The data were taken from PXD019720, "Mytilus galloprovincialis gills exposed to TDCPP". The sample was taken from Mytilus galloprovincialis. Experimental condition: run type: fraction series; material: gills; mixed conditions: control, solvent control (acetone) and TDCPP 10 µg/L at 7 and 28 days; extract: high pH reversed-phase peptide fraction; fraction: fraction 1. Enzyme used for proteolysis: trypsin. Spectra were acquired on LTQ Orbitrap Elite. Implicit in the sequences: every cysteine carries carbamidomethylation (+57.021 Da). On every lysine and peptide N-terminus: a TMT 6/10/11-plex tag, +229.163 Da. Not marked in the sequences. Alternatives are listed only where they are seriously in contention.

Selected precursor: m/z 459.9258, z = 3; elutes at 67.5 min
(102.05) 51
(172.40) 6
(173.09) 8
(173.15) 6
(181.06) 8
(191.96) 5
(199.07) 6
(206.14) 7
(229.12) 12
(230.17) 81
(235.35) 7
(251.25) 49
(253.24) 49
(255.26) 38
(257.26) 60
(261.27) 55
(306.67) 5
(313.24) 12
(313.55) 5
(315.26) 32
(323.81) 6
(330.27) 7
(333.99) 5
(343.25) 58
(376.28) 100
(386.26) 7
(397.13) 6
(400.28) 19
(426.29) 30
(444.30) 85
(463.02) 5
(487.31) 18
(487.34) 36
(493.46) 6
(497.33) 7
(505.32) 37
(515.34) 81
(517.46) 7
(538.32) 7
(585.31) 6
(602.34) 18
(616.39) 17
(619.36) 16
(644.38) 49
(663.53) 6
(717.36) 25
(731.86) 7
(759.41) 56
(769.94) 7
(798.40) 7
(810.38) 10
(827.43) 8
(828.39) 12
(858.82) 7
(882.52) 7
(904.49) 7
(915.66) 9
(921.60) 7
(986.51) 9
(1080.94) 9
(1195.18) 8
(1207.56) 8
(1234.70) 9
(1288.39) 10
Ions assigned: imm(E) (102.05), TA internal (173.09), tag ion (230.17), a(1)+ (315.26), b(1)+ (343.25), y(1)+ (376.28), b(2)-H2O+ (426.29), b(2)+ (444.30), y(2)-H2O+ (487.31), a(3)+ (487.34), b(3)-H2O+ (497.33), y(2)+ (505.32), b(3)+ (515.34), y(3)-NH3+ (602.34), a(4)+ (616.39), y(3)+ (619.36), b(4)+ (644.38), y(4)-NH3+ (717.36), b(5)+ (759.41)
Plausible peptides: {"ITAEDNEK": "secure, 99%"}
Molecular formula: C53[13C]8H102N12[15N]2O21
Calculated monoisotopic mass: 1376.7553 Da
Mass error: +0.2 ppm
Backbone bonds with an ion: 7 of 7
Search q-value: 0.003
From protein: Tropomyosin (MGAL_10B038529, A0A8B6F8B1)
Species: Mytilus galloprovincialis
Residues the ladder does not order: none